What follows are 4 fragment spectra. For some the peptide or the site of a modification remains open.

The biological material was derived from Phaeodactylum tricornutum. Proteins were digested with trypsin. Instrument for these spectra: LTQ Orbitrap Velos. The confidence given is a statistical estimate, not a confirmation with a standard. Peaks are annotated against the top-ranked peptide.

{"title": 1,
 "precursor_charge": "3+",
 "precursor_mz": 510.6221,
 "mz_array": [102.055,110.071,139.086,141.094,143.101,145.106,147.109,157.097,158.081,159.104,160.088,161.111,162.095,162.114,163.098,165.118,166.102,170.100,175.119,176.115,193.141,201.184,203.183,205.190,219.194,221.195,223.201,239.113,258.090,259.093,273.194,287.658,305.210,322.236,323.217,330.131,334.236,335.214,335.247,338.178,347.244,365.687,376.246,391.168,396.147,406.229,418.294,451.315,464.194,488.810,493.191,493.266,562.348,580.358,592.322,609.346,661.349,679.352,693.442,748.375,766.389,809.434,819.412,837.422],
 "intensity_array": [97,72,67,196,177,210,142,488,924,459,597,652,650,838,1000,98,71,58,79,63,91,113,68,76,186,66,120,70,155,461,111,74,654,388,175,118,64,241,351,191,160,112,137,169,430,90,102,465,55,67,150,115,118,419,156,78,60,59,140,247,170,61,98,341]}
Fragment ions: y1 = 451.315 | y2 = 580.358 | y3 = 693.442 | b1 = 376.246 | b3 = 592.322 | b4 = 679.352 | b5 = 766.389 | b6 = 837.422 | y2-H2O = 562.348 | b4-H2O = 661.349 | b5-H2O = 748.375 | b6-H2O = 819.412 | Imm-E = 102.055 | tag ion = 305.210
Ranked matches:
#1 [iTRAQ8plex]-ASESSALEK[iTRAQ8plex] | 0.98
Matched intensity: 21%
Bonds covered: 7 of 8

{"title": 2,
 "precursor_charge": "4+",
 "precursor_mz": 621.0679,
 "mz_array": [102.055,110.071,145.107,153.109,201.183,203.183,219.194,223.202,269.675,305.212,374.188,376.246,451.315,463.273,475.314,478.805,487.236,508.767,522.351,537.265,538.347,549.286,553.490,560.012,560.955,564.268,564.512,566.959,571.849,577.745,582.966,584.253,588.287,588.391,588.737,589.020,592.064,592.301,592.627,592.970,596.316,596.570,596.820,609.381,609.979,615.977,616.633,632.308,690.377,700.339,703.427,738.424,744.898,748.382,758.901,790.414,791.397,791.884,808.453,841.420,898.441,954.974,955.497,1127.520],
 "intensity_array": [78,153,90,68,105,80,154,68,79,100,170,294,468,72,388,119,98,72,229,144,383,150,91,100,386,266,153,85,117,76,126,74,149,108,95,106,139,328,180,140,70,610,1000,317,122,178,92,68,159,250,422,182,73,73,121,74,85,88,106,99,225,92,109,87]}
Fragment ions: y1 = 451.315 | y2 = 538.347 | y2^2+ = 269.675 | y3 = 609.381 | y4 = 738.424 | y9^2+ = 700.339 | b1 = 376.246 | b2 = 475.314 | b3 = 588.391 | b4 = 703.427 | y11-H3PO4^2+ = 791.397 | y13-H3PO4^2+ = 898.441 | y14-H3PO4^2+ = 954.974 | b10-H3PO4^2+ = 690.377 | b11-H3PO4^2+ = 758.901 | parent-H3PO4^4+ = 596.570 | Imm-E = 102.055 | Imm-H = 110.071 | tag ion = 305.212 | parent-H3PO4^4+ 13C = 596.820
Ranked matches:
#1 [iTRAQ8plex]-AVLDVS[Phospho]IHEEHEEASK[iTRAQ8plex] | 0.99
Matched intensity: 50%
Bonds covered: 9 of 15
Source protein: Uncharacterized protein (PTTT1_LOCUS11125, A0A8J9S2C5)

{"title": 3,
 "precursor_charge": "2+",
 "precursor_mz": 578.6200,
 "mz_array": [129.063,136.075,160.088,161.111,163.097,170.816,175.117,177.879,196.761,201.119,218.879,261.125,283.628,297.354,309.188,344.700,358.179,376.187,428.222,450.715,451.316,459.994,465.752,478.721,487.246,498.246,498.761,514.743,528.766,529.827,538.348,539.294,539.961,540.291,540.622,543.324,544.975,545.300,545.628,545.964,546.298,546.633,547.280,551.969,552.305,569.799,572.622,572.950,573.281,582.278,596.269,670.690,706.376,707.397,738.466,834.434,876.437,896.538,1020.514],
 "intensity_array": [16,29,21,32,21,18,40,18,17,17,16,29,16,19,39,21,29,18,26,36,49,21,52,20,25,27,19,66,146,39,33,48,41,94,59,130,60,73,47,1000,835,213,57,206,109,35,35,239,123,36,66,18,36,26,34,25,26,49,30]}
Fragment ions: none
Ranked matches: unidentified

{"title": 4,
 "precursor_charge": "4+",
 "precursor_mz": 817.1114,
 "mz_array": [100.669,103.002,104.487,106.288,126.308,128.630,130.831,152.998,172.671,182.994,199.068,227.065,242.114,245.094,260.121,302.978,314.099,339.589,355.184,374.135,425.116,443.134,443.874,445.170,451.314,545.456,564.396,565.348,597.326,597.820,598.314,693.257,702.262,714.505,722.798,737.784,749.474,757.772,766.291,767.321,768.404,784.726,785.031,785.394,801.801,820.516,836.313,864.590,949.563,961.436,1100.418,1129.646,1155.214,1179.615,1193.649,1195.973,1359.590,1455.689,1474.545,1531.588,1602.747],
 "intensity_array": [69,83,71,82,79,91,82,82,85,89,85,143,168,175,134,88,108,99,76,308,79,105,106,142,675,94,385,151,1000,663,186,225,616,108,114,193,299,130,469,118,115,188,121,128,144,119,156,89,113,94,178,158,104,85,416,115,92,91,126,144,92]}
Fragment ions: y1 = 451.314 | y2 = 564.396 | y4 = 749.474 | y5 = 820.516 | y6 = 949.563 | y8 = 1193.649 | y8^2+ = 597.326 | y8-CH4SO = 1129.646 | b2-H3PO4 = 227.065 | b3-H3PO4 = 314.099 | b4-H3PO4 = 443.134 | b9-H3PO4 = 1100.418 | b12-H3PO4^2+ = 702.262 | b13-H3PO4 = 1474.545 | b13-H3PO4^2+ = 737.784 | b14-H3PO4 = 1531.588 | b14-H3PO4^2+ = 766.291 | b15-H3PO4^2+ = 801.801 | internal SAT-H2O = 242.114 | internal PM[Oxidation] = 245.094 | internal SAT = 260.121 | internal PM[Oxidation]E = 374.135 | internal PM[Oxidation]EA = 445.170
Ranked matches:
#1 [Acetyl]-S[Phospho]DSEDYHIESTDAGASATIPM[Oxidation]EAGQIK[iTRAQ8plex] | 0.70
#2 [Acetyl]-SDS[Phospho]EDYHIESTDAGASATIPM[Oxidation]EAGQIK[iTRAQ8plex] | 0.25
Too few site-determining ions to place the modification firmly.
Source protein: Uncharacterized protein (PTTT1_LOCUS5738, A0A8J9SEU8)